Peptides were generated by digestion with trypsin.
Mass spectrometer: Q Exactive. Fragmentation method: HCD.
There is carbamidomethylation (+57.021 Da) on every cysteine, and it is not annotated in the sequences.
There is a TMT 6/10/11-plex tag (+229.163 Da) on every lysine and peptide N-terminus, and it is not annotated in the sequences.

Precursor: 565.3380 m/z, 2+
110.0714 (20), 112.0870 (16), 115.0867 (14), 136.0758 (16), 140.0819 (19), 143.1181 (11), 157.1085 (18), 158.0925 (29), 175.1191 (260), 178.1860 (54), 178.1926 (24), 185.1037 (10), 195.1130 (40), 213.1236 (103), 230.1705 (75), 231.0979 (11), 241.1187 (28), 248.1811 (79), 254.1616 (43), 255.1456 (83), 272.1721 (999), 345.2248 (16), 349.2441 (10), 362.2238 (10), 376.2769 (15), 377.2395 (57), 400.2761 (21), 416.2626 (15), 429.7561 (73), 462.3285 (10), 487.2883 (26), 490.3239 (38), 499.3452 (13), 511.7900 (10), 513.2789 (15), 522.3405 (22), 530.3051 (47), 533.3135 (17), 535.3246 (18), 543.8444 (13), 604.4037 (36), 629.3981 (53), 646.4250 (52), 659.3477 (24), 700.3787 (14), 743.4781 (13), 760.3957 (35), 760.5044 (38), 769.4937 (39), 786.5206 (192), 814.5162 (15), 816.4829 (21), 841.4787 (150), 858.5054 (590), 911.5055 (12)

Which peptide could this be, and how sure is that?
1. FIRPDPR 0.95

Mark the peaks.
175.1191 y1, 272.1721 y2, 377.2395 b1, 490.3239 b2, 646.4250 b3, 743.4781 b4, 858.5054 b5, 429.7561 b5++, 157.1085 y1-H2O, 158.0925 y1-NH3, 254.1616 y2-H2O, 255.1456 y2-NH3, 629.3981 b3-NH3, 841.4787 b5-NH3, 349.2441 a1, 462.3285 a2, 112.0870 R-NH3 immonium, 230.1705 whole tag

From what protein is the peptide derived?
FAS-associated factor 2 (FAF2, Q96CS3), residues 120 to 126.

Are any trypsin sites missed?
The peptide contains none.

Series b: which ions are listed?
b1, b2, b3, b4 and b5.

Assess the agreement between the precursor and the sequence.
Compared with the calculated m/z (565.3376), the error amounts to +0.7 ppm.